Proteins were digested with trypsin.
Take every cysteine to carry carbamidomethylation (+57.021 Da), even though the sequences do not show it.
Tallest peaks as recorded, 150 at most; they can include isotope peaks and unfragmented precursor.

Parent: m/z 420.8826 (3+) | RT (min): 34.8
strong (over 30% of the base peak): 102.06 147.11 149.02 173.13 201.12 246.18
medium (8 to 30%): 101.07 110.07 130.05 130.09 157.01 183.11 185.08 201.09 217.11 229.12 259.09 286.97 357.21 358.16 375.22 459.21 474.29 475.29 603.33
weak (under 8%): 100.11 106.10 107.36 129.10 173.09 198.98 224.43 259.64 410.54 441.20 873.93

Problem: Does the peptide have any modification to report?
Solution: No modification to report.

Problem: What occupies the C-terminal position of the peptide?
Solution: Lysine (K)

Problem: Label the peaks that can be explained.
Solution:
mz,ion
147.11,y1 +K
246.18,y2 +V
375.22,y3 +E
474.29,y4 +V
603.33,y5 +E
201.12,b2 +SL
459.21,b4 +EE
129.10,y1-H2O
130.09,y1-NH3
357.21,y3-H2O
183.11,b2-H2O
441.20,b4-H2O
173.13,a2
173.09,int. EA-CO
201.09,int. EA
229.12,int. EV
259.09,int. EE
358.16,int. EVE
102.06,immonium E

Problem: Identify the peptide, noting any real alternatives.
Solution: SLEEAGAEVEVK
Probability correct: 99%
Other possibilities: -